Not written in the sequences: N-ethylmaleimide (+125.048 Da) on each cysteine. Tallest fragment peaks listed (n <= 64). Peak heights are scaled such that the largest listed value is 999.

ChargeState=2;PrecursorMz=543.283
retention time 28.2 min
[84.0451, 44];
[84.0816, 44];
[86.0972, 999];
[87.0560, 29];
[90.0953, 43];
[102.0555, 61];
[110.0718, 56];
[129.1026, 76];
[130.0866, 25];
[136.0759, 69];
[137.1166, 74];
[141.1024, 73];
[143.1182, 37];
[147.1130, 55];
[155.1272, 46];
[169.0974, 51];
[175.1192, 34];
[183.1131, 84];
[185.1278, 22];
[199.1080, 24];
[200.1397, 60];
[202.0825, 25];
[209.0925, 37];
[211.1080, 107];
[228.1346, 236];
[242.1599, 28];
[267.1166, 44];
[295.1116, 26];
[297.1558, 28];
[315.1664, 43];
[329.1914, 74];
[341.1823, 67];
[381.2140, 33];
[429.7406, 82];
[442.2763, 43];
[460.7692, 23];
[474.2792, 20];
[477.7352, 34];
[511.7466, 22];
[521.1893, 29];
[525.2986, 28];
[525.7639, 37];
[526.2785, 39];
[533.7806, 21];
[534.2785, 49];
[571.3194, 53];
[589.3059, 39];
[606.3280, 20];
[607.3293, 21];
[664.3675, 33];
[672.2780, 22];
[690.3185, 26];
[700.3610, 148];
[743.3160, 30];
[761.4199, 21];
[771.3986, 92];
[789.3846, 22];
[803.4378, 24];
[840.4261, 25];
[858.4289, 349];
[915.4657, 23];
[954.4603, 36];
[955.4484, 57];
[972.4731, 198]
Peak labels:
mz,ion
155.13,y1
242.16,y2
329.19,y3
442.28,y4
571.32,y5
700.36,y6
771.40,y7
858.43,y8
972.47,y9
228.13,b2
315.17,b3
137.12,y1-18
840.43,y8-18
954.46,y9-18
955.45,y9-17
477.74,y9-18^2
211.11,b2-17
297.16,b3-18
200.14,a2
534.28,parent-18^2
202.08,internal-NS
84.05,Imm-E-18
86.10,Imm-L/I
87.06,Imm-N
102.06,Imm-E
Suggested sequence: INSAEELSSK(+8)
Estimated confidence: high, 99%
Modified residues: a heavy SILAC label on K10
Bond coverage: 9 of 9
Protein: Vacuolar protein sorting 33B (Vps33B, Q9VBR1)
Position in protein: 541-550
Measured neutral mass: 1084.551 Da
Residues whose order the peaks leave open: none

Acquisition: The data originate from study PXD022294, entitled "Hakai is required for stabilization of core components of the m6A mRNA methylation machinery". Derived from Drosophila melanogaster. The sample: strain: S2R+; material: cells; silac mix: Hakai knockdown (heavy) vs lacZ control knockdown (light), forward. Enzyme used for proteolysis: trypsin. Run on Q Exactive Plus, fragmented with HCD.